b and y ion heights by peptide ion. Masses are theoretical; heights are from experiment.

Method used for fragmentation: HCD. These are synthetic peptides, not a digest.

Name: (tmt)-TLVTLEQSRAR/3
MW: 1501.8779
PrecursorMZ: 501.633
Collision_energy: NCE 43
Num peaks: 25
175.1190 44 y1
201.6322 2 y3²⁺
245.1482 4 y4²⁺
246.1561 20 y2
309.1775 23 y5²⁺
331.2179 47 b1
373.6988 4 y6²⁺
402.2572 7 y3
430.2408 13 y7²⁺
444.3019 100 b2
480.7647 10 y8²⁺
489.2892 5 y4
530.2989 10 y9²⁺
543.3704 64 b3
586.8409 9 y10²⁺
617.3478 7 y5
629.3718 4 b9²⁺
644.4180 43 b4
664.8904 3 b10²⁺
746.3904 6 y6
757.5021 6 b5
859.4744 4 y7
886.5447 5 b6
960.5221 6 y8
1059.5906 2 y9

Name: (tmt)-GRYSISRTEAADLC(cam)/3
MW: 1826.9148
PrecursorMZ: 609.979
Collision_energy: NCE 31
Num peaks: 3
179.0485 100 y1
768.9020 75 b12²⁺
825.4441 12 b13²⁺

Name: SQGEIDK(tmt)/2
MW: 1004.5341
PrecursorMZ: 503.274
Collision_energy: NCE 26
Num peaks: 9
216.0979 66 b2
273.1194 17 b3
376.2757 25 y1
402.1619 21 b4
491.3027 73 y2
515.2460 11 b5
604.3867 56 y3
733.4293 12 y4
790.4508 100 y5

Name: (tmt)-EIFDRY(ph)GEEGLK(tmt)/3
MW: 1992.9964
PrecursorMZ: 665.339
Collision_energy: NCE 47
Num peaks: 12
359.2128 90 b1
376.2757 100 y1
431.2476 15 y6²⁺
445.7503 7 b5²⁺
472.2969 48 b2
489.3598 16 y2
546.3813 36 y3
619.3653 17 b3
630.8130 7 y8²⁺
675.4238 13 y4
734.3922 38 b4
861.4879 7 y6

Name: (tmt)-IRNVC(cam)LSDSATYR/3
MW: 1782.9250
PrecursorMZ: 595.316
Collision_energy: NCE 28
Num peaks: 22
175.1190 26 y1
250.1813 5 b2²⁺
307.2028 9 b3²⁺
338.1823 2 y2
343.2543 2 b1
356.7370 5 b4²⁺
436.7523 13 b5²⁺
439.2299 3 y3
493.2943 9 b6²⁺
510.2671 4 y4
536.8104 6 b7²⁺
594.3239 100 b8²⁺
597.2991 46 y5
637.8398 12 b9²⁺
673.3584 17 b10²⁺
712.3260 10 y6
723.8823 26 b11²⁺
799.3581 18 y7
805.4139 7 b12²⁺
912.4421 7 y8
1072.4728 2 y9
1171.5413 2 y10